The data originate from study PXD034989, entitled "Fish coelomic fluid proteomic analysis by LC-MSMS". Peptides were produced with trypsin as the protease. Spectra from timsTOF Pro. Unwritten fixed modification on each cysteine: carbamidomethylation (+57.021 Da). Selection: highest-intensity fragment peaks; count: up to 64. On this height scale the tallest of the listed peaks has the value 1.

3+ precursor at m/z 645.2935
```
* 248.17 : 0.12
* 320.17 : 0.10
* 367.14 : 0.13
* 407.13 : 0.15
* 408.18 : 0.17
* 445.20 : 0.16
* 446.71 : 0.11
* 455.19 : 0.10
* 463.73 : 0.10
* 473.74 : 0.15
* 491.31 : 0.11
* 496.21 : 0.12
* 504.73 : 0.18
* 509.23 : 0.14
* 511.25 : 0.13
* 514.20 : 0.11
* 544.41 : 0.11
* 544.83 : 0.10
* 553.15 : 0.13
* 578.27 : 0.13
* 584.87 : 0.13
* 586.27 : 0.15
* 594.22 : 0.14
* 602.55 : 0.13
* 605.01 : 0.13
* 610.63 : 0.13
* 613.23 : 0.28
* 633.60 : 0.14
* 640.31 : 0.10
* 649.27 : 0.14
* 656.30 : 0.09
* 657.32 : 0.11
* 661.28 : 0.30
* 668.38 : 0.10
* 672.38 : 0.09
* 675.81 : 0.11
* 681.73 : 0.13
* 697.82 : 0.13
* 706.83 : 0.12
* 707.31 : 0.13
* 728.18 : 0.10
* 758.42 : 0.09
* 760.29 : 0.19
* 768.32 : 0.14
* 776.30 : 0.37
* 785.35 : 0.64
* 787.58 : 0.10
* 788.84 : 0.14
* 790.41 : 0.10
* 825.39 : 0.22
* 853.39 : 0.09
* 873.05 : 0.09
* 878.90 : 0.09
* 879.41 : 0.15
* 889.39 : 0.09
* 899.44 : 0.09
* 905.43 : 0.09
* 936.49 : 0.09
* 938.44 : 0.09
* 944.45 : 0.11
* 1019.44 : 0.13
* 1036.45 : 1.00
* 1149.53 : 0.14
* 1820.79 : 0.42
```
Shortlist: {"LYM[+15.9949]VHNDFIEFTCTK": "98%"}
Elemental formula: C87H128N20O26S2; Explained intensity: 37%; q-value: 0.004; Precursor neutral mass: 1932.859 Da; Residues whose order the peaks leave open: Y2-D7, C13-K15
Peaks accounted for:
```
* 248.17 : 0.12 n/a
* 320.17 : 0.10 n/a
* 367.14 : 0.13 HND internal
* 407.13 : 0.15 n/a
* 408.18 : 0.17 y3
* 445.20 : 0.16 b7^2
* 446.71 : 0.11 n/a
* 455.19 : 0.10 n/a
* 463.73 : 0.10 n/a
* 473.74 : 0.15 n/a
* 491.31 : 0.11 n/a
* 496.21 : 0.12 n/a
* 504.73 : 0.18 n/a
* 509.23 : 0.14 y4
* 511.25 : 0.13 n/a
* 514.20 : 0.11 HNDF internal
* 544.41 : 0.11 n/a
* 544.83 : 0.10 n/a
* 553.15 : 0.13 n/a
* 578.27 : 0.13 n/a
* 584.87 : 0.13 n/a
* 586.27 : 0.15 n/a
* 594.22 : 0.14 n/a
* 602.55 : 0.13 n/a
* 605.01 : 0.13 n/a
* 610.63 : 0.13 n/a
* 613.23 : 0.28 n/a
* 633.60 : 0.14 n/a
* 640.31 : 0.10 n/a
* 649.27 : 0.14 n/a
* 656.30 : 0.09 y5
* 657.32 : 0.11 n/a
* 661.28 : 0.30 n/a
* 668.38 : 0.10 n/a
* 672.38 : 0.09 n/a
* 675.81 : 0.11 n/a
* 681.73 : 0.13 n/a
* 697.82 : 0.13 y11-17^2
* 706.83 : 0.12 n/a
* 707.31 : 0.13 n/a
* 728.18 : 0.10 n/a
* 758.42 : 0.09 n/a
* 760.29 : 0.19 n/a
* 768.32 : 0.14 y6-17
* 776.30 : 0.37 n/a
* 785.35 : 0.64 y6
* 787.58 : 0.10 n/a
* 788.84 : 0.14 n/a
* 790.41 : 0.10 n/a
* 825.39 : 0.22 b7-64
* 853.39 : 0.09 n/a
* 873.05 : 0.09 n/a
* 878.90 : 0.09 n/a
* 879.41 : 0.15 n/a
* 889.39 : 0.09 b7
* 899.44 : 0.09 n/a
* 905.43 : 0.09 n/a
* 936.49 : 0.09 n/a
* 938.44 : 0.09 n/a
* 944.45 : 0.11 n/a
* 1019.44 : 0.13 b8-17
* 1036.45 : 1.00 b8
* 1149.53 : 0.14 b9
* 1820.79 : 0.42 y14
```